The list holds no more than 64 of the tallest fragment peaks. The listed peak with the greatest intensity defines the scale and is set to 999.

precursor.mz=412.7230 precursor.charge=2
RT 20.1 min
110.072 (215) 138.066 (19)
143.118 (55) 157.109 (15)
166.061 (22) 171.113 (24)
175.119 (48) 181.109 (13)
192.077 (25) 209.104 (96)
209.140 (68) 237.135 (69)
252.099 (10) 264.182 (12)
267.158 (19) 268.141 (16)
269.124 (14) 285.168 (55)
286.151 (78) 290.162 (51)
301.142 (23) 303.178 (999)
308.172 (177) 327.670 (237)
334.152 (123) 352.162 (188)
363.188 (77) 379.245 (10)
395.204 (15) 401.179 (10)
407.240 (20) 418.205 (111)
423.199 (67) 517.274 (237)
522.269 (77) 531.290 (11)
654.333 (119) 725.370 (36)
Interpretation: VAHVDQR
Chance of being right: 99%
Runners-up: nothing close
Mods: none
Monoisotopic mass: 823.4300 Da
Precursor mass error: +1.7 ppm
Protein match: KICSTOR complex protein kaptin (KPTN, Q9Y664)
Location: 228-234
Species: Homo sapiens
Order taken from the database: none
Assigned peaks: {"110.072": "imm. H", "143.118": "a2", "157.109": "y1-H2O", "171.113": "b2", "175.119": "y1", "181.109": "int. AH-CO", "209.104": "int. AH", "209.140": "int. HV-CO", "237.135": "int. HV", "285.168": "y2-H2O", "286.151": "y2-NH3", "290.162": "b3-H2O", "303.178": "y2", "308.172": "b3", "327.670": "y5 2+", "352.162": "int. HVD", "363.188": "y6 2+", "379.245": "a4", "401.179": "y3-NH3", "407.240": "b4", "418.205": "y3", "423.199": "int. AHVD", "517.274": "y4", "522.269": "b5", "654.333": "y5", "725.370": "y6"}

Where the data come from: Species: Homo sapiens. The protease here was trypsin. The technique used to fragment the peptides was HCD.